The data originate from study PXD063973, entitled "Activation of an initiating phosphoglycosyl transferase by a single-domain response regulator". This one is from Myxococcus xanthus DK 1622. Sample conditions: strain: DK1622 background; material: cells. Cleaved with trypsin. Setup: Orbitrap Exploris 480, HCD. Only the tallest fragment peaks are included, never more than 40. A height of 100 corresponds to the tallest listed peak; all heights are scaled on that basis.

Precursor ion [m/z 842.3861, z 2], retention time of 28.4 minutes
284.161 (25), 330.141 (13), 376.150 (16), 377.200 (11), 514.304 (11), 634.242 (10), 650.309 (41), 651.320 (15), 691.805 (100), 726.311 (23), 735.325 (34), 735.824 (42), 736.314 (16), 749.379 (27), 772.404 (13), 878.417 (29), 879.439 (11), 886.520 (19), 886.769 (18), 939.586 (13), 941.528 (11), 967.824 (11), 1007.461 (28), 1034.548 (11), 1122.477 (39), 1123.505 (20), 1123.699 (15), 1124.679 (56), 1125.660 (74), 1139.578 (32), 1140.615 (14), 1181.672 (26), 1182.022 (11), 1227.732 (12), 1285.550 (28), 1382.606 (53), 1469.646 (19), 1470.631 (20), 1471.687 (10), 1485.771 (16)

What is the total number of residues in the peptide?
Length: 14 residues.

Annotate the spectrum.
{"b3-H2O": 284.161, "internal PYD": 376.150, "y3": 377.200, "y5": 650.309, "y11 2+": 691.805, "y12-H2O 2+": 726.311, "y12 2+": 735.325, "y12 2+ isotope": 735.824, "y6": 749.379, "y7": 878.417, "y8": 1007.461, "y9": 1122.477, "y10": 1285.550, "y11": 1382.606, "y12": 1469.646}

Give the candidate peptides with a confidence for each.
LTSPYDEEVSWAMR
Match probability: 0.99

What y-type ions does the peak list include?
y3, y5, y6, y7, y8, y9, y10, y11 and y12.

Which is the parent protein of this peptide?
HEAT repeat domain-containing protein (MXAN_7309, Q1CW01), residues 1012 to 1025.